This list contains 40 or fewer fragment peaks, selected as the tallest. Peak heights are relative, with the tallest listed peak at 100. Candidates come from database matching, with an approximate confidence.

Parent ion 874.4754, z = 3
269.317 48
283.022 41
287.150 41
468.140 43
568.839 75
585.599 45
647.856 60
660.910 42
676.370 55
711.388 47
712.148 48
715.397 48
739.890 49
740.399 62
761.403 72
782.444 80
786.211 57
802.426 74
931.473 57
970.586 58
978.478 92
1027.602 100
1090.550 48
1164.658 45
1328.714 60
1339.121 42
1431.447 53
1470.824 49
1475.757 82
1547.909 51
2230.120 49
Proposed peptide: FRPFPLVLGHEGAGIVESVGPDVTK, probable, 90%
PTMs: none | Elemental formula: C121H189N31O34 | Error: +1.2 ppm | Intensity explained: 36% | Bond coverage: 9 of 24 | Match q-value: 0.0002 | Protein: Alcohol dehydrogenase 5-like (LOC115569221, A0A671YHK2) | Position in protein: 94-118 | Precursor neutral mass: 2620.404 Da
Assignments:
1027.60 → b(9)
802.43 → y(8)
740.40 → b(14)^2 isotope
1328.71 → y(14)
970.59 → b(8)
931.47 → y(9)
739.89 → b(14)^2
715.40 → y(7)
711.39 → b(13)^2
1164.66 → b(10)
287.15 → b(2)-NH3

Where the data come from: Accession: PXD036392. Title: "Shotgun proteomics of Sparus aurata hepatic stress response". The sample is from Sparus aurata. Proteins were subjected to digestion with trypsin. Spectra from Q Exactive.